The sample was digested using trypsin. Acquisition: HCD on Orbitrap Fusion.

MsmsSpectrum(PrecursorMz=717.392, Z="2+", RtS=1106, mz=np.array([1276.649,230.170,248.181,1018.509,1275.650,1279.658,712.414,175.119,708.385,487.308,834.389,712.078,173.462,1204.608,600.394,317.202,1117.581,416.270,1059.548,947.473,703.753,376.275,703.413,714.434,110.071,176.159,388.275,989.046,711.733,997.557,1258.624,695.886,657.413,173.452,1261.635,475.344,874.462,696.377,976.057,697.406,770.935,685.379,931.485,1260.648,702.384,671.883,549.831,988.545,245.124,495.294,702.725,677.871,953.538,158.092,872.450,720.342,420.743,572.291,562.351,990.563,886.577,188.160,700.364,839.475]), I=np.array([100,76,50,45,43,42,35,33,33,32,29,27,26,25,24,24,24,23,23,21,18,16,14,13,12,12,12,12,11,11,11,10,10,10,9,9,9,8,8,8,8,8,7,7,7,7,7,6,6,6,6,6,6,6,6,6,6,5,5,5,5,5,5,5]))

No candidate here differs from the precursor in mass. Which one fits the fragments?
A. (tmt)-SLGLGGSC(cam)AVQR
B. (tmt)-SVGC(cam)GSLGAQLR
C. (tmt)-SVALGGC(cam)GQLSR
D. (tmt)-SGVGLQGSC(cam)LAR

C. Count the b and y ions that match: 10 for A, 8 for B, 15 for C and 3 for D.

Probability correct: 0.99
Peak labels:
  175.119 y1+
  720.342 y6+
  834.389 y8+
  947.473 y9+
  1018.509 y10+
  1117.581 y11+
  317.202 b1+
  416.270 b2+
  487.308 b3+
  600.394 b4+
  657.413 b5+
  714.434 b6+
  874.462 b7+
  931.485 b8+
  1059.548 b9+
  158.092 y1-NH3+
  245.124 y2-NH3+
  388.275 a2+
  708.385 p-H2O++
  230.170 cleaved tag